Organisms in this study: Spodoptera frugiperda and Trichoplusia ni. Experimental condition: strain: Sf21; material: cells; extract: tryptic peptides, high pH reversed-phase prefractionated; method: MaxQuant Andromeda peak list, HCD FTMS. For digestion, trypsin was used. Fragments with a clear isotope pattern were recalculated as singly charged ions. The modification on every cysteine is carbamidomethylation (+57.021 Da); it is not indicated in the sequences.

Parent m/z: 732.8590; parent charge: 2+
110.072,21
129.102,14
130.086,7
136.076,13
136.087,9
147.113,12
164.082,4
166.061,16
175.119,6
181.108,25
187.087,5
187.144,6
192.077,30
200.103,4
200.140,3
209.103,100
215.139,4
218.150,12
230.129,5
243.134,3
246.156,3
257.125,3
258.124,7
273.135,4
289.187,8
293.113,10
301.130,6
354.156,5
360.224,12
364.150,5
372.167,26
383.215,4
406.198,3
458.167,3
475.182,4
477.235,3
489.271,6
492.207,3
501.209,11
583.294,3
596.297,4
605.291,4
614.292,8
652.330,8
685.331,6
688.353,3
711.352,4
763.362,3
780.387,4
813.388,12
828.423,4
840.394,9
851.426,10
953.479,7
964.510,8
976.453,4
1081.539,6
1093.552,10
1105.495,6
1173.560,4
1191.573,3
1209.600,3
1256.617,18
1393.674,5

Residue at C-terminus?
Lysine, written K.

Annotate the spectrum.
147.113 is y1 +K, 218.150 is y2 +A, 289.187 is y3 +A, 360.224 is y4 +A, 489.271 is y5 +E, 652.330 is y6 +Y, 780.387 is y7 +Q, 851.426 is y8 +A, 964.510 is y9 +L, 1093.552 is y10 +E, 1256.617 is y11 +Y, 1393.674 is y12 +H, 209.103 is b2 +AH, 372.167 is b3 +Y, 501.209 is b4 +E, 614.292 is b5 +L, 685.331 is b6 +A, 813.388 is b7 +Q, 976.453 is b8 +Y, 1105.495 is b9 +E, 129.102 is y1-H2O, 130.086 is y1-NH3, 200.140 is y2-H2O, 763.362 is y7-NH3, 354.156 is b3-H2O, 181.108 is a2, 200.103 is AQ internal, 215.139 is EL-CO internal, 243.134 is EL internal, 273.135 is HY-CO internal, 293.113 is YE internal, 301.130 is HY internal, 364.150 is YEA internal, 406.198 is YEL internal, 477.235 is YELA internal, 492.207 is AQYE internal, 110.072 is Imm-H, 136.076 is Imm-Y

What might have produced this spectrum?
AHYELAQYEAAAK
Posterior probability: 0.99

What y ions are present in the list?
y1, y2, y3, y4, y5, y6, y7, y8, y9, y10, y11 and y12.

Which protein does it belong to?
Cell division cycle protein 27 homolog (LOC118272424, A0A2H1V9T5, Spodoptera frugiperda), residues 424 to 436; it is shared, with other genes numbering 1.

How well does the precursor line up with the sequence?
The error is -0.7 ppm relative to the theoretical m/z of 732.8595.